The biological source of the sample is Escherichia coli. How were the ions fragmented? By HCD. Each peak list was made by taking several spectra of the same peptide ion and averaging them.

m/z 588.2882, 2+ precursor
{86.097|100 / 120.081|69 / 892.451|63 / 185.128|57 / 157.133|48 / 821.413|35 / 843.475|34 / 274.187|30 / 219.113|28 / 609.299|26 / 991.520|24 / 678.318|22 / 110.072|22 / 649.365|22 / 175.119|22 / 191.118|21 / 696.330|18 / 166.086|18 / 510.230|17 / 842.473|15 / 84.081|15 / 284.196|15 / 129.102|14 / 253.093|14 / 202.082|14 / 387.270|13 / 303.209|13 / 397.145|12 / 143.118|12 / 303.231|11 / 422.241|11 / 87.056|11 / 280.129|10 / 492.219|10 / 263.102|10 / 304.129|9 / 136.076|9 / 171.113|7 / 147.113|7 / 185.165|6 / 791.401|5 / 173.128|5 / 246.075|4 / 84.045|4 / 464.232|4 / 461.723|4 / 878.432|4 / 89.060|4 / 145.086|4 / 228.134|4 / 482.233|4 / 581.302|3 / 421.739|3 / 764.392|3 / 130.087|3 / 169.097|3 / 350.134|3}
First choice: DHGSLVSLSNF [99%]
Formula: C51H78N14O18
Theoretical neutral mass: 1174.5619 Da
Matched intensity: 39%
From protein: Type II NADH:quinone oxidoreductase (ndh, P00393)
Position in protein: 361-371
Order not shown by the fragments: D1-H2, G3-S4, L8-S9
Annotated peaks:
{86.097|100 "immonium L/I" / 120.081|69 "immonium F" / 892.451|63 "?" / 185.128|57 "?" / 157.133|48 "?" / 821.413|35 "?" / 843.475|34 "?" / 274.187|30 "?" / 219.113|28 "?" / 609.299|26 "b6" / 991.520|24 "?" / 678.318|22 "b7-H2O" / 110.072|22 "immonium H" / 649.365|22 "?" / 175.119|22 "?" / 191.118|21 "?" / 696.330|18 "b7" / 166.086|18 "y1" / 510.230|17 "b5" / 842.473|15 "?" / 84.081|15 "?" / 284.196|15 "?" / 129.102|14 "?" / 253.093|14 "b2" / 202.082|14 "?" / 387.270|13 "?" / 303.209|13 "?" / 397.145|12 "b4" / 143.118|12 "?" / 303.231|11 "?" / 422.241|11 "?" / 87.056|11 "immonium N" / 280.129|10 "y2" / 492.219|10 "b5-H2O" / 263.102|10 "y2-NH3" / 304.129|9 "?" / 136.076|9 "?" / 171.113|7 "?" / 147.113|7 "?" / 185.165|6 "?" / 791.401|5 "b8-H2O" / 173.128|5 "?" / 246.075|4 "?" / 84.045|4 "?" / 464.232|4 "?" / 461.723|4 "?" / 878.432|4 "b9-H2O" / 89.060|4 "?" / 145.086|4 "?" / 228.134|4 "?" / 482.233|4 "a5" / 581.302|3 "a6" / 421.739|3 "?" / 764.392|3 "?" / 130.087|3 "?" / 169.097|3 "?" / 350.134|3 "y3-NH3"}